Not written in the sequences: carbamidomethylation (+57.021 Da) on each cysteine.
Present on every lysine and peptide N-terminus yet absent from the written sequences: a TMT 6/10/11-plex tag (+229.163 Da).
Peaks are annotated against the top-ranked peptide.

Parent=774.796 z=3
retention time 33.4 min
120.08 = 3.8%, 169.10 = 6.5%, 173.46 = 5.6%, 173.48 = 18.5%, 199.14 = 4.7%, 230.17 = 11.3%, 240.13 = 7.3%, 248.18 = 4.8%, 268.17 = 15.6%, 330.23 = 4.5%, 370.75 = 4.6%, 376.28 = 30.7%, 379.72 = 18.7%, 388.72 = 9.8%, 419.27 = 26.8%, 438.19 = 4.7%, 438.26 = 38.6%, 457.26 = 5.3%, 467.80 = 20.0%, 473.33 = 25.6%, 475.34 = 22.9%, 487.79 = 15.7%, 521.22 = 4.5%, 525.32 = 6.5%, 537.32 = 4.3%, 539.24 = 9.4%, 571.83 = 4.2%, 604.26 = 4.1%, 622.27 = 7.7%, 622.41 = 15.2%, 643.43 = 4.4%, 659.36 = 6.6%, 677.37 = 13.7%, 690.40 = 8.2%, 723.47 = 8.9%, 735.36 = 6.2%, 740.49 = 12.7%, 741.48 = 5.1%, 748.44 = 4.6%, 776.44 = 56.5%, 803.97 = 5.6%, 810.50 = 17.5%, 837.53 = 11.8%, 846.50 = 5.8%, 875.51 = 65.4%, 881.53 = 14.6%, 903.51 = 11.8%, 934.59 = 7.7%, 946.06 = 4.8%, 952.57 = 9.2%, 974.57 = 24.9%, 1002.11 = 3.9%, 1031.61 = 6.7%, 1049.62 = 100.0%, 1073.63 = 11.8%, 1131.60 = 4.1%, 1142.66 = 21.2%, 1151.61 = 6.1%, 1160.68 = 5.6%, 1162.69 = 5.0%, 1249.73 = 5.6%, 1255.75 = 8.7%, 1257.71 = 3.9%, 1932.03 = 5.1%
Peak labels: 376.28 y1; 475.34 y2; 622.41 y3; 723.47 y4; 810.50 y5; 881.53 y6; 952.57 y7; 1049.62 y8; 525.32 y8++; 1249.73 y10; 677.37 b5; 776.44 b6; 875.51 b7; 974.57 b8; 1073.63 b9; 1160.68 b10; 1031.61 y8-H2O; 659.36 b5-H2O; 1142.66 b10-H2O; 1255.75 b11-H2O; 169.10 int. PA; 199.14 int. VV; 240.13 int. PAA; 120.08 F immonium; 230.17 whole tag
Possible sequences:
1) ATSTSVVVVSLPAASTFVK: 99%
Modified residues: only the fixed ones; Chemical formula: C100[13C]8H182N22[15N]2O31; Calculated monoisotopic mass: 2321.3612 Da; Share of listed intensity explained: 57%; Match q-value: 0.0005; Measured neutral mass: 2321.366 Da; Residues the ladder does not order: A1-S5

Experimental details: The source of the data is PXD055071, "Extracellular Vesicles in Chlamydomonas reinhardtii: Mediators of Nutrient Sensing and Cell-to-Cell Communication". The sample was prepared from Chlamydomonas reinhardtii. Sample conditions: material: extracellular vesicles from culture medium. Digested with trypsin. Acquired on Orbitrap Fusion with HCD.